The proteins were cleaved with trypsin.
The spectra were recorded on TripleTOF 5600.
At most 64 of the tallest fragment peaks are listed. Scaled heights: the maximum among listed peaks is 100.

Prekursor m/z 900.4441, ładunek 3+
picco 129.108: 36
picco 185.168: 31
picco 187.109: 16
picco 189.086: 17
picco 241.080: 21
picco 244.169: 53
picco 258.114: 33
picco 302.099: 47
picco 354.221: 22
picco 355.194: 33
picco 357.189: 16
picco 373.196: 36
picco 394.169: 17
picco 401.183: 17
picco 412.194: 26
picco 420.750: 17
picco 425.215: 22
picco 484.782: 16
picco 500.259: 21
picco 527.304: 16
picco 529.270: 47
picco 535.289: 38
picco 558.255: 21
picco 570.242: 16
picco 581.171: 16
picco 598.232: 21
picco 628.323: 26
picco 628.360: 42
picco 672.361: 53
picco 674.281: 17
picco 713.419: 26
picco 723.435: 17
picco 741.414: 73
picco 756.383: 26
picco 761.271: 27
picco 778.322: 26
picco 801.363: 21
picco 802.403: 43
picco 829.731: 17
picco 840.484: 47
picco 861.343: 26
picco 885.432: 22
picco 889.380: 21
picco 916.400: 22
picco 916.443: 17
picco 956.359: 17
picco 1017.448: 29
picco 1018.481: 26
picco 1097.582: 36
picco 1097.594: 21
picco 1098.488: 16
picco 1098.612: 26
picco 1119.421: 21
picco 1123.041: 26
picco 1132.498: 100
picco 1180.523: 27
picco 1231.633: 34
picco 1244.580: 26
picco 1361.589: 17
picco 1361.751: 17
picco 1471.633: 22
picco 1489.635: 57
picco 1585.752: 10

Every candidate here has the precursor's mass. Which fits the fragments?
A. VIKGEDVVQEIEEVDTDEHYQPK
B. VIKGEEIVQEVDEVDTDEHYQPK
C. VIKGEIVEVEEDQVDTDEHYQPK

(A)
Count the b and y ions that match: 15 for A, 9 for B and 9 for C.

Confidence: firm, 99%
Assignments:
185.168	a2
244.169	y2
302.099	internal-GED
355.194	y3-NH3
401.183	y6^2
420.750	b8^2
484.782	b9^2
527.304	b5
535.289	y4
558.255	y9-NH3^2
672.361	y5
713.419	a7
741.414	b7
801.363	y6
829.731	y21^3
840.484	b8
916.400	y7
1017.448	y8
1097.582	b10
1132.498	y9
1471.633	y12-H2O
1489.635	y12
1585.752	y13-NH3